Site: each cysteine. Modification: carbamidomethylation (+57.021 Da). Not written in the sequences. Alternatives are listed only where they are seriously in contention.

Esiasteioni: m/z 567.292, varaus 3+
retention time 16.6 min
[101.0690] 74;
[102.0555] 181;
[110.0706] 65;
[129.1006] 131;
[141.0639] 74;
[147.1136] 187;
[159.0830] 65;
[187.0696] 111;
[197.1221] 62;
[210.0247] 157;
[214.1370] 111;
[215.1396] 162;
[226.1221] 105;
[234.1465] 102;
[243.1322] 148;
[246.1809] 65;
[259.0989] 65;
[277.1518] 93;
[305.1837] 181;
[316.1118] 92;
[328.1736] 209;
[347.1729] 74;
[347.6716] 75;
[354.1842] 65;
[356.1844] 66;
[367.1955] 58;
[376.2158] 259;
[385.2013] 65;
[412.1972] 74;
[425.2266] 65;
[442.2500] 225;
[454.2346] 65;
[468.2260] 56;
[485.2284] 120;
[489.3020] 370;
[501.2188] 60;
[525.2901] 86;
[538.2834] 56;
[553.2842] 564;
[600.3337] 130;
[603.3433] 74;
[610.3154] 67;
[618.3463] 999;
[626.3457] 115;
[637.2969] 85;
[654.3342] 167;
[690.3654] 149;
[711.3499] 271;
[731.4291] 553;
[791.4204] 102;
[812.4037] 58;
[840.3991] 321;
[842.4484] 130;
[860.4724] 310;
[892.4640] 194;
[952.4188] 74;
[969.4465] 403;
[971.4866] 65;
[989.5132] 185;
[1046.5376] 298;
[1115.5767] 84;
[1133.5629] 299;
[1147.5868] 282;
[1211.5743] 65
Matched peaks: 102.06 [immonium E] | 147.11 [y1] | 215.14 [int EI-28] | 234.15 [y2] | 243.13 [int EI] | 305.18 [y3] | 328.17 [b3] | 347.17 [b7-18(2+)] | 347.67 [b7-17(2+)] | 356.18 [b7(2+)] | 376.22 [y4] | 425.23 [b4] | 485.23 [b9(2+)] | 489.30 [y5] | 501.22 [int EEIE] | 525.29 [a5] | 553.28 [b5] | 600.33 [y6-18] | 618.35 [y6] | 637.30 [b6-17] | 654.33 [b6] | 711.35 [b7] | 731.43 [y7] | 812.40 [a8] | 840.40 [b8] | 842.45 [y8-18] | 860.47 [y8] | 952.42 [b9-17] | 969.45 [b9] | 971.49 [y9-18] | 989.51 [y9] | 1046.54 [y10] | 1147.59 [y11] | 1211.57 [b11]
Proposed sequence: GRNPQTGEEIEIAASK
How sure: near certain
Lower-ranked matches: none
Molecular formula: C70H118N22O27
Calculated mass: 1698.8537 Da
Matched intensity: 71%
Bonds covered: 13 of 15
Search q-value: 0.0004
Residues the ladder does not order: G1-N3

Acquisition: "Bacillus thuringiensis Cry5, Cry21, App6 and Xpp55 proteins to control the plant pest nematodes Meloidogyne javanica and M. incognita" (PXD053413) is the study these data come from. The sample derives from Bacillus thuringiensis. The digest was prepared with trypsin. Measurements were performed with TripleTOF 6600 as the instrument.